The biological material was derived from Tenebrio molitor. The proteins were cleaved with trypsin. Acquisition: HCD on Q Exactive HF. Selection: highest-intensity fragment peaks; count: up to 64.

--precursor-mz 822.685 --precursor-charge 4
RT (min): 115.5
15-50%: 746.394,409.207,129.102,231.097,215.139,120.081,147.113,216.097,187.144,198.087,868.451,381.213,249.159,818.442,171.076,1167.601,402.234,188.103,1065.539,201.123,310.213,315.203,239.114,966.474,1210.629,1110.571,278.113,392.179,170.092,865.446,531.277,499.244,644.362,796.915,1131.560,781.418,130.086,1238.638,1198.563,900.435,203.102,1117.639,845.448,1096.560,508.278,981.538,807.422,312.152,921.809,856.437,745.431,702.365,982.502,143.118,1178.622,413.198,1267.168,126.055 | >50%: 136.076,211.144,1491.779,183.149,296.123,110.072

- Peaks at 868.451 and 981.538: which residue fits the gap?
  The gap comes to 113.087. The residue that fits is leucine or isoleucine (L/I), residue mass 113.084.

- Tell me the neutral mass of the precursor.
  Result 3286.711 Da; calc: (m/z − 1.00728) × 4.

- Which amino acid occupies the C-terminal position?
  The residue is lysine (K).

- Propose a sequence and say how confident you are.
  QSPLVTELSLYDIVHTPGVAADLSHIESPAK
Probability: 99%
Other possibilities: n/a

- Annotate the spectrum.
  147.113 y(1), 315.203 y(3), 402.234 y(4), 531.277 y(5), 644.362 y(6), 781.418 y(7), 868.451 y(8), 981.538 y(9), 1096.560 y(10), 1167.601 y(11), 1238.638 y(12), 1491.779 y(15), 746.394 y(15)²⁺, 796.915 y(16)²⁺, 865.446 y(17)²⁺, 1110.571 y(21)²⁺, 807.422 y(23)³⁺, 1267.168 y(24)²⁺, 921.809 y(26)³⁺, 216.097 b(2), 1210.629 b(23)²⁺, 129.102 y(1)-H2O, 130.086 y(1)-NH3, 201.123 y(2)-NH3, 856.437 y(17)-H2O²⁺, 198.087 b(2)-H2O, 296.123 b(3)-NH3, 409.207 b(4)-NH3, 508.278 b(5)-NH3, 188.103 a(2), 183.149 int PL-CO, 203.102 int TE-CO, 211.144 int PL, 231.097 int TE, 239.114 int HT, 310.213 int PLV, 392.179 int LYD, 110.072 imm. H, 136.076 imm. Y

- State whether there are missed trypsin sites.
  There are none.